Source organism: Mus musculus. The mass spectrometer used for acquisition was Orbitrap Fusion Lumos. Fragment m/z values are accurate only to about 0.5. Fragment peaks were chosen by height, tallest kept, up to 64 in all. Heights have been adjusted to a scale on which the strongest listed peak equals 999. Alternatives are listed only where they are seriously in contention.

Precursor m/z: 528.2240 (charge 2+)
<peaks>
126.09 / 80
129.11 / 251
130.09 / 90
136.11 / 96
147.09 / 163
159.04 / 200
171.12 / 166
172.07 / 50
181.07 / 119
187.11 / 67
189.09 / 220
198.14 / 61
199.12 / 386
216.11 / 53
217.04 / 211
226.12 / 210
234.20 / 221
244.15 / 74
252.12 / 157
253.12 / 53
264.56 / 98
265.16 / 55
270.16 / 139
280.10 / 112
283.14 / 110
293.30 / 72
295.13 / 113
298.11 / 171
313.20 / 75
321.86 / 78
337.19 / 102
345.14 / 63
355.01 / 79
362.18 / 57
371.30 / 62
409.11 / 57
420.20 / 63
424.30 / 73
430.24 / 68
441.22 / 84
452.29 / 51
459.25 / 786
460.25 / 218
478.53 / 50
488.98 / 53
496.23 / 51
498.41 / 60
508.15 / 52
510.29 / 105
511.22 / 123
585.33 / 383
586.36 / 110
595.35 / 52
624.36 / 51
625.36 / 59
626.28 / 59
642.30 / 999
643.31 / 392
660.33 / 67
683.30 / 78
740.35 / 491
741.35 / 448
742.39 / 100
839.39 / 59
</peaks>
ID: ESVGGS(+79.97)PQSK
Probability correct: 0.99
Calculated mass: 1054.4332 Da | Backbone bonds with an ion: 8 of 9 | From protein: Dematin (Dmtn, Q9WV69) | Precursor neutral mass: 1054.433 Da | Order not fixed by the main ion series: E1-S2
Fragment annotation:
129.11 → y1-H2O
147.09 → y1
189.09 → a2
199.12 → b2-H2O
216.11 → y2-H2O
217.04 → b2
234.20 → y2
298.11 → b3-H2O
362.18 → y3
420.20 → y8++
430.24 → b5
441.22 → y4-H2O
459.25 → y4
460.25 → y4 M+1
585.33 → y6-H3PO4
586.36 → y6-H3PO4 M+1
642.30 → y7-H3PO4
643.31 → y7-H3PO4 M+1
683.30 → y6
740.35 → y7
839.39 → y8